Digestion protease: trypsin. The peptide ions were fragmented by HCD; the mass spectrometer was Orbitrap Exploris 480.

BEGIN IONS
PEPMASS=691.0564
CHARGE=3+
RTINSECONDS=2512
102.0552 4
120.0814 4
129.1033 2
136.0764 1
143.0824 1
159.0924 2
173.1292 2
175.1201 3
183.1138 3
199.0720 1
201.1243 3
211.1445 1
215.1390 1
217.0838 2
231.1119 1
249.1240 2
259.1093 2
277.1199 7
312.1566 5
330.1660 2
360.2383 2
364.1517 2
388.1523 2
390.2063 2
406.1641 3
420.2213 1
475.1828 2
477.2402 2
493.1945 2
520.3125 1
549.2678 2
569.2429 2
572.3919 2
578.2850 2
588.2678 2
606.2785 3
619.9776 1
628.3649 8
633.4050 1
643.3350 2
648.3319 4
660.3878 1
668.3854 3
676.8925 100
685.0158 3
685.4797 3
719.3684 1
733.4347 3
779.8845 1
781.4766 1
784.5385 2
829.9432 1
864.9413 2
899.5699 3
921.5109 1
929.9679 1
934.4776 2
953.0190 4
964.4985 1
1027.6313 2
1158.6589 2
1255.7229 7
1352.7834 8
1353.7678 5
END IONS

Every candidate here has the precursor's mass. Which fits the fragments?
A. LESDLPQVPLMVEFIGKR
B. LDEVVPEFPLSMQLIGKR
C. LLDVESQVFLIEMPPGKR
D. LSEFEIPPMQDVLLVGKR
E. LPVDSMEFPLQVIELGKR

Result: D, LSEFEIPPMQDVLLVGKR.

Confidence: 90%
Fragment matches:
mz,ion
102.06,immonium E
120.08,immonium F
173.13,a2
175.12,y1
183.11,b2-H2O
199.07,int SE-H2O
201.12,b2
211.14,int IP
217.08,int SE
249.12,int EF-CO
259.11,int EF-H2O
277.12,int EF
312.16,b3-H2O
330.17,b3
360.24,y3
364.15,int SEF
388.15,int EFE-H2O
390.21,int FEI
406.16,int EFE
477.24,b4
493.19,int SEFE
569.24,int PPMQD
572.39,y5
578.29,a5
588.27,b5-H2O
606.28,b5
628.36,y11 2+
668.39,y12-NH3 2+
676.89,y12 2+
685.48,y6
719.37,b6
733.43,y13 2+
784.54,y7
899.57,y8
1027.63,y9
1158.66,y10
1255.72,y11
1352.78,y12